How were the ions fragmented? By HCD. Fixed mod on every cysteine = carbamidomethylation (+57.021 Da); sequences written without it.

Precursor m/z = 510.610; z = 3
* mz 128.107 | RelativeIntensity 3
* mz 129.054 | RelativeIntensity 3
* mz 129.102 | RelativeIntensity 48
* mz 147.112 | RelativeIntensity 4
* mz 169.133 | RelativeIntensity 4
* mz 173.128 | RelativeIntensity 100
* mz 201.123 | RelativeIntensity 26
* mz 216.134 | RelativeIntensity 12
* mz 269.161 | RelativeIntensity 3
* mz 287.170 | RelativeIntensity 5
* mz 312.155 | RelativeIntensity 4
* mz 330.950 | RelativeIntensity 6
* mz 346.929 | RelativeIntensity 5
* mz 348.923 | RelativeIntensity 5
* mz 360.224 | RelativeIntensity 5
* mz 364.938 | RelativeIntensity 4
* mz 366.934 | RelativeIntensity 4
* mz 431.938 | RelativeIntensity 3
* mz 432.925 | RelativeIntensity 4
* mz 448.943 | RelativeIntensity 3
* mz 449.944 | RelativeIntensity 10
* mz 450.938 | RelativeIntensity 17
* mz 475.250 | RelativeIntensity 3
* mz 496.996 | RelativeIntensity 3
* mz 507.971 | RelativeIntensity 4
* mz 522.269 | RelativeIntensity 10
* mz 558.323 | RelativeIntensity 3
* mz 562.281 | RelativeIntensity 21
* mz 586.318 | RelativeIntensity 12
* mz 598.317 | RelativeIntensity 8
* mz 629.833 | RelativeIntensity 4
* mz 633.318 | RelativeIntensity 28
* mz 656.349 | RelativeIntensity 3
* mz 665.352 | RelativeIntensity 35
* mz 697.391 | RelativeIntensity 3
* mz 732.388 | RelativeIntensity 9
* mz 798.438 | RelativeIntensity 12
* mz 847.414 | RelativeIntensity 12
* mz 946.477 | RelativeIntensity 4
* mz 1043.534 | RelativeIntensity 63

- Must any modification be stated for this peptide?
  No.

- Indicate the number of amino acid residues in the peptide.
  Peptide length = 15 residues.

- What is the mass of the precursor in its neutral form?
  Evaluating 3 × (m/z − 1.00728) gives 1528.808 Da.

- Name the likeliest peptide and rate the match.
  SLASKPVDVASDNVK
Match confidence: 0.99

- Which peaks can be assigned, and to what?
  129.102 -> y1-H2O+ | 147.112 -> y1+ | 173.128 -> a2+ | 201.123 -> b2+ | 216.134 -> internal SK | 269.161 -> internal ASK-H2O | 287.170 -> internal ASK | 312.155 -> internal PVD | 360.224 -> y3+ | 475.250 -> y4+ | 522.269 -> y10++ | 562.281 -> y5+ | 586.318 -> y11++ | 629.833 -> y12++ | 633.318 -> y6+ | 656.349 -> y13-H2O++ | 665.352 -> y13++ | 732.388 -> y7+ | 798.438 -> b8+ | 847.414 -> y8+ | 946.477 -> y9+ | 1043.534 -> y10+

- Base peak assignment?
  You are looking at a2+ at m/z 173.128, which corresponds to the first 2 residues (SL), charge 1+, minus CO.